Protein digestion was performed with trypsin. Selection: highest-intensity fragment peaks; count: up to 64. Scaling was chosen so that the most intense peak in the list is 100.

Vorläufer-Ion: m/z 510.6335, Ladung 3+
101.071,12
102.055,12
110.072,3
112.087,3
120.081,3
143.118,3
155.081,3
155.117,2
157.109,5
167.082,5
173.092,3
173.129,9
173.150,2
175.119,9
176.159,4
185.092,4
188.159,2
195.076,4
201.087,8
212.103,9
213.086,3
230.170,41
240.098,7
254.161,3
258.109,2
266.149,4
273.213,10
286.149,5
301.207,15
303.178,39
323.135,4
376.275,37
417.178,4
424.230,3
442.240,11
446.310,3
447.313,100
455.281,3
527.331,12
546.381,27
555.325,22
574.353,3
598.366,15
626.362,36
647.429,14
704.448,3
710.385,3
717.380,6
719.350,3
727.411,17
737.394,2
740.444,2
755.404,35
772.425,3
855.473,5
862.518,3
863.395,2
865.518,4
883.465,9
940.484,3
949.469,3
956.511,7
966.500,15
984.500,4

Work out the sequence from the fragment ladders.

Charge 3+ and m/z 510.6335 put the neutral mass of the precursor at 1528.879 Da.

Here is the y series, read from the C-terminus and starting from water plus a proton (19.018):
y1 376.275: +357.257 = K(+229.16)
y2 447.313: +71.038 = A
y3 546.381: +99.068 = V
y4 647.429: +101.048 = T
Delta (MH+ - last y): 882.46 = a gap (residues unknown)

Here is the b series, read from the N-terminus and starting from a proton (1.007):
b2 254.161: +253.154 = perhaps P + R (order unknown)
b4 442.240: +188.079 = perhaps G + M, or S + T (order unknown)
b5 555.325: +113.085 = L/I
b6 626.362: +71.037 = A
b7 755.404: +129.042 = E
b8 883.465: +128.061 = Q

These singly charged ions give only part of the sequence: [253.154][188.079]LAEQTVAK[TMT6plex]. I and L are not distinguished.

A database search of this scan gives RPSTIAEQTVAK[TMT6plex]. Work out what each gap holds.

253.154: RP, 253.154 by calculation
188.079: ST, 188.080 by calculation
Whole peptide: calculated 1528.878 Da, measured 1528.879.

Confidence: almost certain, 99%
Peak assignments: {"376.275": "y1", "447.313": "y2", "546.381": "y3", "647.429": "y4", "254.161": "b2", "442.240": "b4", "555.325": "b5", "626.362": "b6", "755.404": "b7", "883.465": "b8", "424.230": "b4-H2O", "737.394": "b7-H2O", "966.500": "b9-H2O", "527.331": "a5", "598.366": "a6", "727.411": "a7", "855.473": "a8", "167.082": "internal PS-H2O", "173.092": "internal AE-CO", "185.092": "internal PS", "201.087": "internal AE", "240.098": "internal EQ-H2O", "258.109": "internal EQ", "101.071": "imm(Q)", "102.055": "imm(E)", "112.087": "imm(R-NH3)", "230.170": "whole tag"}